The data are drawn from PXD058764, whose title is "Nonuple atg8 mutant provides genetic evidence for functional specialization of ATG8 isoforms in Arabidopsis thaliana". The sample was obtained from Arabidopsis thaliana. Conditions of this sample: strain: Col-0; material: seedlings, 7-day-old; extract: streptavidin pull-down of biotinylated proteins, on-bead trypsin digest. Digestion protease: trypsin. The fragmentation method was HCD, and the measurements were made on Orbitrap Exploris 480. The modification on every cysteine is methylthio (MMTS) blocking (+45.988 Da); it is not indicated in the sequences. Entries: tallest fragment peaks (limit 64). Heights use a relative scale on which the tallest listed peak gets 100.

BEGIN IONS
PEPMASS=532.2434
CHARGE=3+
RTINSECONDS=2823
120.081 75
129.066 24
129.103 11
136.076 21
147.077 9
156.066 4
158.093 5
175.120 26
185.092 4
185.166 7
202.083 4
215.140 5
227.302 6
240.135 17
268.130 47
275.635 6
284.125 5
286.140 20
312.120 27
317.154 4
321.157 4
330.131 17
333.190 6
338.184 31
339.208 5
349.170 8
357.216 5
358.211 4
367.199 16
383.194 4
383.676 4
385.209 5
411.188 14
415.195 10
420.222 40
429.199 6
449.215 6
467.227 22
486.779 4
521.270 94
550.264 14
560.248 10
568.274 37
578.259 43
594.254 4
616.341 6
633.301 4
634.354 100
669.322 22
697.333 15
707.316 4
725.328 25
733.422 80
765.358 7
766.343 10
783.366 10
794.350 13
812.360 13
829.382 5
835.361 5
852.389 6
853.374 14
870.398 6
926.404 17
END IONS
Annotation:
- y1, 175.120
- y2, 338.184
- y3, 467.227
- y4, 568.274
- y5, 669.322
- y6, 783.366
- y7, 870.398
- b3, 415.195
- b4, 578.259
- b5, 725.328
- b6, 812.360
- b7, 926.404
- y1-NH3, 158.093
- y2-NH3, 321.157
- y3-H2O, 449.215
- y4-H2O, 550.264
- y4-H2O²⁺, 275.635
- y6-H2O, 765.358
- y6-NH3, 766.343
- y6-NH3²⁺, 383.676
- y7-H2O, 852.389
- y7-NH3, 853.374
- b4-H2O, 560.248
- b5-H2O, 707.316
- b6-H2O, 794.350
- a5, 697.333
- int. SN, 202.083
- imm F, 120.081
- imm Y, 136.076
Assignment: EREYFSNTTEYR
Match probability: 0.99
Also possible: none
Modified residues: none
Molecular formula: C69H99N19O25
Precursor mass error: +1.5 ppm
Share of listed intensity explained: 43%
Bond coverage: 9 of 11
Residues the ladder does not order: E1-E3